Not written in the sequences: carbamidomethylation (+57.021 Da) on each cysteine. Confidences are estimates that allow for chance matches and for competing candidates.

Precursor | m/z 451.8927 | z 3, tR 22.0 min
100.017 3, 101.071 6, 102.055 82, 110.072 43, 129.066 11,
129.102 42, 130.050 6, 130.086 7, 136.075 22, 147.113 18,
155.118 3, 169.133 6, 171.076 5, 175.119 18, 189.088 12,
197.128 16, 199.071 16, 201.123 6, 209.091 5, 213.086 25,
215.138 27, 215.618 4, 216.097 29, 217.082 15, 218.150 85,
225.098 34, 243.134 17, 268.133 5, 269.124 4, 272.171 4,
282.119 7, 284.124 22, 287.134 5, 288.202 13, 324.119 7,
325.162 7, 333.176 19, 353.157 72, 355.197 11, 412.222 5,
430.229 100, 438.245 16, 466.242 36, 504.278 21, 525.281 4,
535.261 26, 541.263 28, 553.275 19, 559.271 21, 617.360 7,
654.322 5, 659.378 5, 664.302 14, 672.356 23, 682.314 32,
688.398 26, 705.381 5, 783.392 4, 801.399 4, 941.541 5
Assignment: HSGALSELEPDAK, probability 99%
Mods: none | Chemical formula: C57H92N16O22 | Calculated mass: 1352.6572 Da | Explained intensity: 83% | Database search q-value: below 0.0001 | From protein: Methionine adenosyltransferase (metK, A0A0H3C5U2) | Order not fixed by the main ion series: H1-S2
Peaks accounted for:
147.113 y1
218.150 y2
333.176 y3
430.229 y4
215.618 y4^2
559.271 y5
672.356 y6
801.399 y7
225.098 b2
282.119 b3
353.157 b4
466.242 b5
553.275 b6
682.314 b7
129.102 y1-H2O
130.086 y1-NH3
201.123 y2-NH3
412.222 y4-H2O
541.263 y5-H2O
783.392 y7-H2O
535.261 b6-H2O
268.133 b6-H2O^2
664.302 b7-H2O
325.162 a4
438.245 a5
525.281 a6
654.322 a7
101.071 internal-GA-CO
129.066 internal-GA
189.088 internal-SE-CO
199.071 internal-SE-H2O
213.086 internal-PD
215.138 internal-EL-CO
216.097 internal-SGA
217.082 internal-SE
243.134 internal-EL
284.124 internal-PDA
102.055 imm E
110.072 imm H

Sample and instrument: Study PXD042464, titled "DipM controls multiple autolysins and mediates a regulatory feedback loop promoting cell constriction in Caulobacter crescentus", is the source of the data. The sample was sourced from Caulobacter vibrioides. Experimental condition: strain: NA1000 derivative; material: cells; extract: anti-FLAG co-immunoprecipitation after formaldehyde crosslinking. Proteolytic enzyme: trypsin. Instrument and fragmentation method: Q Exactive Plus, HCD.